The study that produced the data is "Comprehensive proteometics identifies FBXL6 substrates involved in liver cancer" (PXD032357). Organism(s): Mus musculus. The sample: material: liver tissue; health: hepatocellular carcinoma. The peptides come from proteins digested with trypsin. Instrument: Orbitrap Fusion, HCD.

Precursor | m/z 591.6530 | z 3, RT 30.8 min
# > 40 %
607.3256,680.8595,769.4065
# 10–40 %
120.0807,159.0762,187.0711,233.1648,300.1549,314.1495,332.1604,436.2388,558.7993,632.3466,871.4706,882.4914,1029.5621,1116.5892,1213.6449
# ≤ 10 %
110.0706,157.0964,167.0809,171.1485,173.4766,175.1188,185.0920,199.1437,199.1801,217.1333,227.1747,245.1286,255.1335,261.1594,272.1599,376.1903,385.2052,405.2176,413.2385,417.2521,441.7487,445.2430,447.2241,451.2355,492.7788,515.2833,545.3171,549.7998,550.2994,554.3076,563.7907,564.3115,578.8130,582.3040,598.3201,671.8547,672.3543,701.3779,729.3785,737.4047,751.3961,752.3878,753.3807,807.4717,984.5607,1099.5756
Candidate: DAILFPSFIHSQK(+114.04)R
Estimated confidence: 50%
Alternative assignments: DALLFPSFIHSQK(+114.04)R (50%)
Mass alone cannot separate the I and L versions.
Precursor neutral mass: 1771.937 Da
Assignments (first sequence): H immonium = 110.0706 | F immonium = 120.0807 | int(PS-CO) = 157.0964 | a2 = 159.0762 | int(PS-H2O) = 167.0809 | y1 = 175.1188 | int(PS) = 185.0920 | b2 = 187.0711 | int(IL-CO) = 199.1801 | int(FP-CO) = 217.1333 | int(IL) = 227.1747 | int(LF-CO) = 233.1648 | int(FP) = 245.1286 | int(LF) = 261.1594 | a3 = 272.1599 | b3 = 300.1549 | int(FPS-H2O) = 314.1495 | int(FPS) = 332.1604 | y5^2 = 385.2052 | b4 = 413.2385 | y2 = 417.2521 | y6^2 = 441.7487 | int(LFPS) = 445.2430 | y7^2 = 515.2833 | y3 = 545.3171 | y8^2 = 558.7993 | int(PSFIH) = 582.3040 | y9-H2O^2 = 598.3201 | y9^2 = 607.3256 | y4 = 632.3466 | y10-H2O^2 = 671.8547 | y10-H2O^2+i = 672.3543 | y10^2 = 680.8595 | y11^2 = 737.4047 | y5-H2O = 751.3961 | y5 = 769.4065 | y6 = 882.4914 | y7 = 1029.5621 | y8 = 1116.5892 | y9 = 1213.6449